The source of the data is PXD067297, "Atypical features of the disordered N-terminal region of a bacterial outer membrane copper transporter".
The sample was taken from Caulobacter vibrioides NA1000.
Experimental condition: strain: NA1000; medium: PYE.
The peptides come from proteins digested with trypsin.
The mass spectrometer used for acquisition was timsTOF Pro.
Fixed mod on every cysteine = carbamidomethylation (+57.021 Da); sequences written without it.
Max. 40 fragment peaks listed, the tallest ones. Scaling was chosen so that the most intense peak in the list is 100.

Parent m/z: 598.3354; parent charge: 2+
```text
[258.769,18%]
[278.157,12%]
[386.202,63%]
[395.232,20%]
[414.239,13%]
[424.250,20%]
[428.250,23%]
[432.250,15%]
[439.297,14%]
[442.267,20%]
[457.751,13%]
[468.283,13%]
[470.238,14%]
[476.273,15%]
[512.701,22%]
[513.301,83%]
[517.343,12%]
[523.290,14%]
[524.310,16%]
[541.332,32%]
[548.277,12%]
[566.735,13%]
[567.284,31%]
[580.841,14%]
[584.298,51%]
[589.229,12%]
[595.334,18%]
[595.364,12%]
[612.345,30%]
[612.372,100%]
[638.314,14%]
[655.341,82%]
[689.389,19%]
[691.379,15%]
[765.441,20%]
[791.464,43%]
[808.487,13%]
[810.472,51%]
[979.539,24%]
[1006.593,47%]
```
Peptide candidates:
1. VVTQLAPTPVGN, 90%
Mods: none
Chemical formula: C53H90N14O17
Theoretical neutral mass: 1194.6608 Da
Explained intensity: 48%
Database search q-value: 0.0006
Measured neutral mass: 1194.656 Da
Cleavage: one end was not made by the enzyme
Residues the ladder does not order: V1-Q4, P7-T8, P9-V10, G11-N12
Fragment ions: 386.20 -> y4 | 584.30 -> y6 | 655.34 -> y7 | 428.25 -> b4 | 541.33 -> b5 | 612.37 -> b6 | 810.47 -> b8 | 1006.59 -> b10 | 638.31 -> y7-NH3 | 524.31 -> b5-NH3 | 395.23 -> int(PTPV) | 442.27 -> int(VTQL)